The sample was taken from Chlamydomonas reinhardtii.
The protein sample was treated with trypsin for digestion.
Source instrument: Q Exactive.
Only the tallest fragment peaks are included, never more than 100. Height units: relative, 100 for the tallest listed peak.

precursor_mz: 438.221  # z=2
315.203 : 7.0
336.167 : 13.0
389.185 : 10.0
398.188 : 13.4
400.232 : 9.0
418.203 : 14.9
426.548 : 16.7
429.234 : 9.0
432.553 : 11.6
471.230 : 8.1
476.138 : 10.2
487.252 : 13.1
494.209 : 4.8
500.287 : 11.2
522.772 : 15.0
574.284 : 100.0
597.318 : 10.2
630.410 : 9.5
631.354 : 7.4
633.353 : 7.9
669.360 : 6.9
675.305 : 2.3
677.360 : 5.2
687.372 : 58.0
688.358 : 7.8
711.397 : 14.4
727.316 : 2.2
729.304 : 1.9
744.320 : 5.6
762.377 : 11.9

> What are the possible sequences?
  GMLSGDPAK - 99%

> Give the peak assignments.
y(3)+ (315.203), y(5)+ (487.252), y(6)+ (574.284), y(7)+ (687.372), b(4)+ (389.185), y(7)-H2O+ (669.360)

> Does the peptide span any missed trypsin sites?
The peptide contains none.

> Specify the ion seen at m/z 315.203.
The ion y(3)+ accounts for m/z 315.203: the last 3 residues (PAK), charge 1+.

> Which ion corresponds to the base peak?
The annotation at m/z 574.284 is y(6)+, which stands for the last 6 residues (SGDPAK), charge 1+.